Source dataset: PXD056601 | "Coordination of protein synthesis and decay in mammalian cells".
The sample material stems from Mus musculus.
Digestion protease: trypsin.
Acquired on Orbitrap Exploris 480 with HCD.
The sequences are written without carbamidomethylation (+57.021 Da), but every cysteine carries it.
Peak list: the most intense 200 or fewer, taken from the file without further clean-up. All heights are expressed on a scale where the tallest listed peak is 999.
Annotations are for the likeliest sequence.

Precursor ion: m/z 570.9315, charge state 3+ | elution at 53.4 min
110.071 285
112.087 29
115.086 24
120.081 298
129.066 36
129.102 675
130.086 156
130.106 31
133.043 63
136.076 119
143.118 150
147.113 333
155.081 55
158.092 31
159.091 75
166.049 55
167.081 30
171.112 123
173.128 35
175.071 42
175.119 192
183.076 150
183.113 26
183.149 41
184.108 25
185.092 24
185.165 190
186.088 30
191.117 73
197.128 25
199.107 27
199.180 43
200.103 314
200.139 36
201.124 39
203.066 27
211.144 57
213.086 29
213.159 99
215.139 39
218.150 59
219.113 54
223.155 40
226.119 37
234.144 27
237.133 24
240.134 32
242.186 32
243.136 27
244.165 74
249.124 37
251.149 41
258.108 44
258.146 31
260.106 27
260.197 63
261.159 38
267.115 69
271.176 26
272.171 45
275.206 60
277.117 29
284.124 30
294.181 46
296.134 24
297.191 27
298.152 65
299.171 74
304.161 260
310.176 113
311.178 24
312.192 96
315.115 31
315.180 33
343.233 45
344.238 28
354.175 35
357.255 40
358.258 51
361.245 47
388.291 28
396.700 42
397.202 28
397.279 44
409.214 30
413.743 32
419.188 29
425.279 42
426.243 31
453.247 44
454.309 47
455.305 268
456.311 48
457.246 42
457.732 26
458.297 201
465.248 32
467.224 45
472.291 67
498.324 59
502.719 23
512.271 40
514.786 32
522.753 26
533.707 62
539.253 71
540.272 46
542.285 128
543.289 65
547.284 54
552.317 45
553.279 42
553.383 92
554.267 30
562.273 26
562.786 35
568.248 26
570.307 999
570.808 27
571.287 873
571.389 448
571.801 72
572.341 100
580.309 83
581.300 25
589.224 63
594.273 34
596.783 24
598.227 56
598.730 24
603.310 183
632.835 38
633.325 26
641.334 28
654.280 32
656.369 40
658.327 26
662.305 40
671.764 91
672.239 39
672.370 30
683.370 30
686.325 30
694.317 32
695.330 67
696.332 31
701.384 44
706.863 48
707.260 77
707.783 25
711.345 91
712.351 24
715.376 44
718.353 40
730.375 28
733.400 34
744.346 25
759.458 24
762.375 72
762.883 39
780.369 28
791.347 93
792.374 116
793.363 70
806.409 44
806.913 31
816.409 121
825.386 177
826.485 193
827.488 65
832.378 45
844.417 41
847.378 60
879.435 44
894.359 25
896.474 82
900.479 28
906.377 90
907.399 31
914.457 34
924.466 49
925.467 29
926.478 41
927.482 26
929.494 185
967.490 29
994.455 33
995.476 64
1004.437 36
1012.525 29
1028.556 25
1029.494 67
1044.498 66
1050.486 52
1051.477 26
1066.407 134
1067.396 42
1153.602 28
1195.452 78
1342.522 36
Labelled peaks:
immonium H: 110.071
immonium R-NH3: 112.087
immonium Y: 136.076
y1-NH3: 158.092
a2: 175.071
y1: 175.119
b2: 203.066
y2: 304.161
y6 2+: 396.700
y6 2+ iso1: 397.202
y3: 467.224
y4: 580.309
y10 2+: 594.273
y11-NH3 2+: 654.280
y5: 695.330
y5 iso1: 696.332
y6: 792.374
b8: 832.378
y7: 879.435
y9: 1050.486
Top hit: DSLAHHGNSPDLYER
Assignment confidence: 90%
Modified residues: none | Calculated mass: 1709.7758 Da | Protein match: Inactive tyrosine-protein kinase PEAK1 (Peak1, Q69Z38) | Location: 1466-1480 | Protein's organism: Mus musculus | Residues whose order the peaks leave open: D1-S2, L3-H5, G7-N8